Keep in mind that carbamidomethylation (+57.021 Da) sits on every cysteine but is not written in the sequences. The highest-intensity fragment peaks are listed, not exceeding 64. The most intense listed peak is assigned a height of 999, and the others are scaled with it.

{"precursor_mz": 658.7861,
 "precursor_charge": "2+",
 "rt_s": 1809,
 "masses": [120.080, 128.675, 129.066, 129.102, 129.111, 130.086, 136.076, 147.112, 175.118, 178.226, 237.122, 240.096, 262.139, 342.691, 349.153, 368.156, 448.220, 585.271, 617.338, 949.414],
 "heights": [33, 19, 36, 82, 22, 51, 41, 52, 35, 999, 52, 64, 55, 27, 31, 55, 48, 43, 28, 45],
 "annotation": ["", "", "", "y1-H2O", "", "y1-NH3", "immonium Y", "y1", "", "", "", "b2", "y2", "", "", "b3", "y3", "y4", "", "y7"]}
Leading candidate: (-17.03)-QQQSNYHWDK - confident, 99%
Mods: cyclisation to pyroglutamate on the N-terminus; Monoisotopic mass: 1315.5582 Da; Precursor error: -0.4 ppm; Bonds covered: 6 of 9; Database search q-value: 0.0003; Order taken from the database: Q1-Q2, S4-Y6

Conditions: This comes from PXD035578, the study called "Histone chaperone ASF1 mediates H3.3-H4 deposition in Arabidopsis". Source organism: Arabidopsis thaliana. The study asks whether the Arabidopsis histone chaperone ASF1 works with the HIRA (H3.3) or CAF-1 (H3.1) deposition pathway. Immunoprecipitation-mass spectrometry of tagged ASF1A and ASF1B from inflorescences identified interacting proteins, alongside genetic, chromatin and transcriptomic analyses of asf1 mutants. Conditions of this sample: strain: Col-0; method: IP-MS, 140 min gradient, Orbitrap. Protease for the digest: trypsin. Tandem mass spectra were obtained by HCD.